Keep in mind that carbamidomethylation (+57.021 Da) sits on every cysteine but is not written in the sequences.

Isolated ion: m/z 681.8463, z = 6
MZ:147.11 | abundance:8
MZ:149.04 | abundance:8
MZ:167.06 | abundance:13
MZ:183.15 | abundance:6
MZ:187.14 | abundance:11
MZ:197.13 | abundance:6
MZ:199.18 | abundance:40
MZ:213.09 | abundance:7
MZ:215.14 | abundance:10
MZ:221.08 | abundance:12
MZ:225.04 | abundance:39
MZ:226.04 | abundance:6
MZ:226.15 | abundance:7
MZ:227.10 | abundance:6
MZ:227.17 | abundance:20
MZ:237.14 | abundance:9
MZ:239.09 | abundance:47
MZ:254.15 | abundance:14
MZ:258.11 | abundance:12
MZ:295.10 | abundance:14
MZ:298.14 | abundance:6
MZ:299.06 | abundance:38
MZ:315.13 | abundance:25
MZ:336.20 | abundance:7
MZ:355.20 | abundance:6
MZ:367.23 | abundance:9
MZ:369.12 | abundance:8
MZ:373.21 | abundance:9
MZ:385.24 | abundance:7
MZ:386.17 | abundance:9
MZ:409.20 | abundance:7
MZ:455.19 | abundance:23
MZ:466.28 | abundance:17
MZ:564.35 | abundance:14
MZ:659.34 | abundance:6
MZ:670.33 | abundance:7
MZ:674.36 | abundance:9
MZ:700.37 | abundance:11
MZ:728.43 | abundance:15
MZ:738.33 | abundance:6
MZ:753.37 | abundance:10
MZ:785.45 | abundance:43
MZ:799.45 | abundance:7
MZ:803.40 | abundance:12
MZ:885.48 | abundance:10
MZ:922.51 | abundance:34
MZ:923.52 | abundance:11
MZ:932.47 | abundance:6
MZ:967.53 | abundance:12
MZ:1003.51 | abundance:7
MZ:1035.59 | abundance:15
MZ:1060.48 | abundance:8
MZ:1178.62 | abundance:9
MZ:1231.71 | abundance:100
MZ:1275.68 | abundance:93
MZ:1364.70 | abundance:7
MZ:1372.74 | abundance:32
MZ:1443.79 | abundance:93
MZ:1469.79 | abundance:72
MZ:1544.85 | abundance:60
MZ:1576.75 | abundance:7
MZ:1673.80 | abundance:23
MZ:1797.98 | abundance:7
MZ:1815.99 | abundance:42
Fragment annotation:
- y1 +K, 147.11
- y6, 674.36
- y7 +E, 803.40
- y14²⁺, 753.37
- y15 +A, 1576.75
- y16 +P, 1673.80
- b2 +VH, 237.14
- b3 +V, 336.20
- b7, 738.33
Rank 1: VHVSEEGTEPEAMLQVLGPKPALPAGTEDTAKEDAANRK, probability 60%
Measured neutral mass: 4085.034 Da

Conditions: The origin of the sample is Homo sapiens. Experimental condition: material: kidney glomeruli (laser-microdissected, FFPE biopsy); clinical group: membranous nephropathy. The enzyme used for digestion was trypsin. Instrument for these spectra: Q Exactive.